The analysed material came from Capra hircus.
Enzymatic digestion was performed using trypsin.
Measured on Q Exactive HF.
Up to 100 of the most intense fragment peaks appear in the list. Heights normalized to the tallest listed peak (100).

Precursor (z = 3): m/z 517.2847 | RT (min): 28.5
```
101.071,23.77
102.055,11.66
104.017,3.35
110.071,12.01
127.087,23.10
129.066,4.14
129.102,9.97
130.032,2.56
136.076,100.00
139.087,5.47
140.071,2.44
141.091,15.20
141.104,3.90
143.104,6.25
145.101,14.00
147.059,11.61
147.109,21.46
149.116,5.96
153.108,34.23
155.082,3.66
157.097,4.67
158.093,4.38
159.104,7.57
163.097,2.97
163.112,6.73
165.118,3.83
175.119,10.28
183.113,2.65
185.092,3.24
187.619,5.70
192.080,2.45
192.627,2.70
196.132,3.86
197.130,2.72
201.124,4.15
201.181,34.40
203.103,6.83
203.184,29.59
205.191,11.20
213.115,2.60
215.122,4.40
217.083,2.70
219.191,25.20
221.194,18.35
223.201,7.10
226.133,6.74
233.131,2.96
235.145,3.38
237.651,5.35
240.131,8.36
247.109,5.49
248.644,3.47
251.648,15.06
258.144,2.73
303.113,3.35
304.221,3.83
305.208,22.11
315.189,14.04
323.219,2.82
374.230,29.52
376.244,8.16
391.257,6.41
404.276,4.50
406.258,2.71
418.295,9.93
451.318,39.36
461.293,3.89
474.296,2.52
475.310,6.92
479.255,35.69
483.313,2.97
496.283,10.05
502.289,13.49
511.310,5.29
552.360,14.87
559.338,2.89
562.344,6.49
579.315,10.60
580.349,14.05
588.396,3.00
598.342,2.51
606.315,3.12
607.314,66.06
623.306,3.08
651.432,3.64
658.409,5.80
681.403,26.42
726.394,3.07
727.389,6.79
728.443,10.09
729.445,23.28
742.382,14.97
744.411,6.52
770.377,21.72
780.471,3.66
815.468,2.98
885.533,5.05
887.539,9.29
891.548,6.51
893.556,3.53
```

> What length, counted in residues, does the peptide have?
Residue count: 7.

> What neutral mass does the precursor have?
The expression (m/z − 1.00728) × 3 evaluates to 1548.832 Da.

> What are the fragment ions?
- 451.318: y1 +K[iTRAQ8plex]
- 681.403: y3 +TE
- 780.471: y4 +V
- 479.255: b1 +[iTRAQ8plex]-C[Propionamide]
- 607.314: b2 +Q
- 770.377: b3 +Y
- 562.344: y2-18
- 579.315: a2
- 742.382: a3
- 101.071: imm Q
- 102.055: imm E
- 136.076: imm Y
- 305.208: tag ion

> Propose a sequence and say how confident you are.
[iTRAQ8plex]-C[Propionamide]QYVTEK[iTRAQ8plex]
Estimated probability: 0.90

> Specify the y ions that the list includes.
y1, y3 and y4.